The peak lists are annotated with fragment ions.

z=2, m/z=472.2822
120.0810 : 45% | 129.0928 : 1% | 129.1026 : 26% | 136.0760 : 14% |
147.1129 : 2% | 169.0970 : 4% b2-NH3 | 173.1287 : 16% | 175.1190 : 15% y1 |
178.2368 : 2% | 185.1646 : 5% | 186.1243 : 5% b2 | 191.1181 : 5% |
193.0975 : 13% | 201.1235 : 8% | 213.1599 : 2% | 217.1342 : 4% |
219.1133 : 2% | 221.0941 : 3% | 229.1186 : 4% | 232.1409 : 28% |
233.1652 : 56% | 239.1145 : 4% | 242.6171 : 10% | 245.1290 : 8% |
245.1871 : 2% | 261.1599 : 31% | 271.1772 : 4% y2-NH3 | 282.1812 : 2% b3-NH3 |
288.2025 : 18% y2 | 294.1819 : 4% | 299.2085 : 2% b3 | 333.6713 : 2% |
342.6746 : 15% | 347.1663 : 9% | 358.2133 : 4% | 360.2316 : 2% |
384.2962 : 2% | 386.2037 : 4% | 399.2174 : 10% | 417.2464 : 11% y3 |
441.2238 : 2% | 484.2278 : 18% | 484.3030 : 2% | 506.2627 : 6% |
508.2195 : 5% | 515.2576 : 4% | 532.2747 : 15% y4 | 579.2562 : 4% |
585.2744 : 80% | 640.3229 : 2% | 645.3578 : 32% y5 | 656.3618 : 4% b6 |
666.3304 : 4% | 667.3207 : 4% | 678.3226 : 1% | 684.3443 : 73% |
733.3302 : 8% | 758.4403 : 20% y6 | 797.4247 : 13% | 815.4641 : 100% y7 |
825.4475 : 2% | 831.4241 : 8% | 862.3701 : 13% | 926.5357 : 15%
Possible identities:
  KGILDEIR: 99%
Modified residues: none | Calculated monoisotopic mass: 942.5498 Da | Mass error: +0.0 ppm | Explained intensity: 28% | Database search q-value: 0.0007 | Neutral mass: 942.550 Da

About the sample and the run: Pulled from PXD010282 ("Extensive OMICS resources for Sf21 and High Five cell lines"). Organisms in this study: Spodoptera frugiperda and Trichoplusia ni. Conditions of this sample: strain: High Five; material: cells; extract: tryptic peptides, high pH reversed-phase prefractionated; method: MaxQuant Andromeda peak list, HCD FTMS. Protease for the digest: trypsin. These are deconvoluted peaks, so an ion of higher charge, the precursor included, can appear at its 1+ m/z.